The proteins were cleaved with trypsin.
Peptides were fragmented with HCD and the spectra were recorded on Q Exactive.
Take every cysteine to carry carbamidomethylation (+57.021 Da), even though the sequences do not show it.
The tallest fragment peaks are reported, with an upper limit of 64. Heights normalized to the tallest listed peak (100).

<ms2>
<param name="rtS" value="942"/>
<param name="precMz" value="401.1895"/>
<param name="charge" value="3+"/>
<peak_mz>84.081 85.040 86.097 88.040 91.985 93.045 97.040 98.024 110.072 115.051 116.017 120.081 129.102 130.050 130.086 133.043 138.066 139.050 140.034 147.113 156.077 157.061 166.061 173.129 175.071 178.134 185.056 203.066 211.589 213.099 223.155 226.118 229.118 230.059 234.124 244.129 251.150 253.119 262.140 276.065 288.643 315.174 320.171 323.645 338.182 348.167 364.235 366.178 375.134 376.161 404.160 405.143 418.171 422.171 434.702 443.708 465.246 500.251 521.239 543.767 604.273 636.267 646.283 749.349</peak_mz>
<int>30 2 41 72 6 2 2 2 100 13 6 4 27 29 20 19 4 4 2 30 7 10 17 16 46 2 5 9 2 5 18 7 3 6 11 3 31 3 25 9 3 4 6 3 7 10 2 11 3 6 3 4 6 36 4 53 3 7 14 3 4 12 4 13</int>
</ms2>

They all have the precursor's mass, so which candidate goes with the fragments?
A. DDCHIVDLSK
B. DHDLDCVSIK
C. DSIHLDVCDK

Final answer: C, DSIHLDVCDK. Number of matched b and y ions: 2 for A, 2 for B and 11 for C.

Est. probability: 0.99
Fragment ions: 84.081 [Imm-K-NH3], 86.097 [Imm-L/I], 88.040 [a1+], 110.072 [Imm-H], 129.102 [y1-H2O+], 130.086 [y1-NH3+], 133.043 [Imm-C(cam)], 147.113 [y1+], 175.071 [a2+], 185.056 [b2-H2O+], 203.066 [b2+], 211.589 [y3++], 223.155 [internal IH-CO], 229.118 [internal LD], 244.129 [y2-H2O+], 251.150 [internal IH], 262.140 [y2+], 276.065 [internal CD], 320.171 [internal SIH-H2O], 338.182 [internal SIH], 364.235 [internal IHL], 366.178 [y6-H2O++], 375.134 [internal DVC], 404.160 [y3-H2O+], 405.143 [y3-NH3+], 422.171 [y3+], 434.702 [y7-H2O++], 443.708 [y7++], 465.246 [internal HLDV], 500.251 [y8++], 521.239 [y4+], 543.767 [y9++], 636.267 [y5+], 749.349 [y6+]